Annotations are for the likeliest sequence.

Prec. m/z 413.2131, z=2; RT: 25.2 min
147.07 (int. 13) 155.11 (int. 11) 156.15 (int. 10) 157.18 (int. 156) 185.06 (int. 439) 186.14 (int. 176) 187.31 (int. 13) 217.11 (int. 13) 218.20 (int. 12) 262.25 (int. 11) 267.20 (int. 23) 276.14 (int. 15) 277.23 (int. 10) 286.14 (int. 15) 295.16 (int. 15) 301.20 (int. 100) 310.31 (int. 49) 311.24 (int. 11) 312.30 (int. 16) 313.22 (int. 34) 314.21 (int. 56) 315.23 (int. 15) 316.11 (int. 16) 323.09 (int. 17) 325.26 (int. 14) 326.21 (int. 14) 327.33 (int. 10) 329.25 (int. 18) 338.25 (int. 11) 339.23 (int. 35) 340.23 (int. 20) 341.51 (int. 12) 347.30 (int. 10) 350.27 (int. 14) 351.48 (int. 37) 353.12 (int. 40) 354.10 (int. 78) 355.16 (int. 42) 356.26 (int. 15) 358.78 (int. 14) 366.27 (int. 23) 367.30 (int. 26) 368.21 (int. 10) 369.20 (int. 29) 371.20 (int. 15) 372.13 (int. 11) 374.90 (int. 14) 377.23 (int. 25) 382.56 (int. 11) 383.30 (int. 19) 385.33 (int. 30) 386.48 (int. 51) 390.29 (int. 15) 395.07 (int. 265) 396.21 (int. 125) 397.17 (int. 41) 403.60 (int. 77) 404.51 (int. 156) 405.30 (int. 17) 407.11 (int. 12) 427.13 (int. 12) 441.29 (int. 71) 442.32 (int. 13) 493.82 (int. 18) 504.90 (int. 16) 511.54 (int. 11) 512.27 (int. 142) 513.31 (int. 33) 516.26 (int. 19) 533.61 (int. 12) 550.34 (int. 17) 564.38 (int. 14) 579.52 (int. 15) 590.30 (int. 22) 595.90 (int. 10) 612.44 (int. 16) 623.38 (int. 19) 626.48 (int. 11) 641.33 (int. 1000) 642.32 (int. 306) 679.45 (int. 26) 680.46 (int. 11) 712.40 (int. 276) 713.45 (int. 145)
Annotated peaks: a2 (157.18), b2 (185.06), y2 (310.31), b3 (314.21), b4-H2O (367.30), b4 (385.33), p-H2O^2 (404.51), y3 (441.29), y3 iso1 (442.32), y4 (512.27), y4 iso1 (513.31), y5 (641.33), y5 iso1 (642.32), b6 (679.45), b6 iso1 (680.46), y6 (712.40), y6 iso1 (713.45)
Possible peptides:
1. LAEAMYK: confident
Mods: none
Molecular formula: C37H60N8O11S
Calculated monoisotopic mass: 824.4102 Da
Error: +1.7 ppm
Intensity explained: 61%
Backbone bonds with an ion: 6 of 6
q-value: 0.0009
Order not shown by the fragments: none

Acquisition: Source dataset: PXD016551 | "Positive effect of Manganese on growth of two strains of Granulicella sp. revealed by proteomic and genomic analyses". Sample source (organism): Granulicella sp. The study tests how manganese, the trace element that best enhanced growth, changes the cytosolic proteome of two Acidobacteria strains (Granulicella sp. 5B5 and WH15) isolated from decaying wood. Cultures grown in PSYL5 medium with MnCl2 or without trace elements were harvested at day 4 in triplicate, and protein lanes were cut into gel slices for LC-MS/MS. Sample conditions: strain: WH15; genome: CP042596; material: cells (cytosolic protein extract); time: day 4 of growth; medium: PSYL5 medium. Enzyme: trypsin. Fragmentation: CID; instrument: LTQ Orbitrap Velos. Fragment masses are of low resolution, good to about 0.5 m/z.